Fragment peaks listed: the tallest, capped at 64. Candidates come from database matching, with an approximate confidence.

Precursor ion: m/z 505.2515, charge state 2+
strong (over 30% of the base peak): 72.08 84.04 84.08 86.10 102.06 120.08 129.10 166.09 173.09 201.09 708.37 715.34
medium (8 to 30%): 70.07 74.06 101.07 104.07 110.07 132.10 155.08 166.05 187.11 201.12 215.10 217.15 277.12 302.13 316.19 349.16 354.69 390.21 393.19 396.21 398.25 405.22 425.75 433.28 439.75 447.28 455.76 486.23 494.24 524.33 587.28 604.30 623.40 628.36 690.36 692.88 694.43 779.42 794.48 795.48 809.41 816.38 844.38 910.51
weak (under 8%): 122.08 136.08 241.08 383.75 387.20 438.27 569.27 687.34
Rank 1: AETPGHTPSL 0.90
Chemical formula: C43H68N12O16
Precursor error: +0.8 ppm
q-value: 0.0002
Source protein: Splicing factor 3B subunit 1 (SF3B1, O75533)
Neutral mass: 1008.488 Da
Residues whose order the peaks leave open: A1-E2, P4-T7, P8-S9
Labelled peaks: y1 +L at 132.10, y3 +PS at 316.19, y7 at 708.37, y7 2+ at 354.69, y8 +T at 809.41, y8 2+ at 405.22, b2 +AE at 201.09, b3 +T at 302.13, y2-H2O at 201.12, y7-H2O at 690.36, y8-H2O 2+ at 396.21, a2 at 173.09, internal-TPGH at 393.19, Imm-P at 70.07, Imm-T at 74.06, Imm-E-H2O at 84.04, Imm-L/I at 86.10, Imm-E at 102.06, Imm-H at 110.07
Likely also present: VDTAVRHVL (2+), giving b2 at 215.10, y4 at 524.33, y5 at 623.40, y6 at 694.43, b7 at 779.42, y7 at 795.48, y8 at 910.51

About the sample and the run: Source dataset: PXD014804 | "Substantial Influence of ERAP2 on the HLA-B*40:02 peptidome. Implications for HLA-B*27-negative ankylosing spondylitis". The sample was sourced from Homo sapiens. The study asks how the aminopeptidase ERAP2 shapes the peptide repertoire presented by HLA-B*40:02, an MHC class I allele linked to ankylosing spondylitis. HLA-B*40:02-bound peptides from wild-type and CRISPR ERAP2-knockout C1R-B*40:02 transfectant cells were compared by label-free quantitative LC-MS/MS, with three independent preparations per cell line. Experimental condition: strain: HMy2.C1R transfected with HLA-B*40:02; material: B lymphoblastoid cells; extract: HLA class I-bound peptides (W6/32 immunoaffinity, acid elution). The peptides were measured without protease digestion. Instrument used: Q Exactive. Fragmentation used: HCD.